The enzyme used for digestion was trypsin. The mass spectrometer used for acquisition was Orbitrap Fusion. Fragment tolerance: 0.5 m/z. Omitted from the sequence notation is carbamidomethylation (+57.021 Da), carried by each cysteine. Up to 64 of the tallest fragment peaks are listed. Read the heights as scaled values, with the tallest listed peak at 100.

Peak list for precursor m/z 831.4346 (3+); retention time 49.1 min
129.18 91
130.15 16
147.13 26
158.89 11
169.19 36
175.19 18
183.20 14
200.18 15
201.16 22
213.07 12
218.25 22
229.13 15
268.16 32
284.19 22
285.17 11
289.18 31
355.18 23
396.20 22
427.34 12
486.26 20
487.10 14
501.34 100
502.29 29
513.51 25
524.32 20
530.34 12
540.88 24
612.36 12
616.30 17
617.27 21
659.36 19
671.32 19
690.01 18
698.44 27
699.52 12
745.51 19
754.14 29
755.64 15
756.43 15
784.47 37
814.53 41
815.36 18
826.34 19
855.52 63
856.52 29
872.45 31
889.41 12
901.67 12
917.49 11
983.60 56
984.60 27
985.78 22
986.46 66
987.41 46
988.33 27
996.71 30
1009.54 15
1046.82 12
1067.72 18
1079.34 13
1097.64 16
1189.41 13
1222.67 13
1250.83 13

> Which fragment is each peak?
y1-H2O at 129.18, y1 at 147.13, y2-NH3 at 201.16, y2 at 218.25, b2-NH3 at 268.16, y3 at 289.18, y5 at 501.34, y5 iso1 at 502.29, y6 at 616.30, b6 or y12 2+ at 671.32, b13 2+ at 690.01, b14 2+ at 754.14, y14 2+ at 755.64, b7 at 784.47, b8 at 855.52, b8 iso1 at 856.52, y8-NH3 at 872.45, y8 at 889.41, b9 at 983.60, b9 iso1 at 984.60, y9 at 986.46, y9 iso1 at 987.41, b18 2+ at 996.71, b12 at 1250.83

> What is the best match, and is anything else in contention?
QRLDSALAKPAVQQPSWDPDAAK
ID confidence: 0.98
Other possibilities: nothing close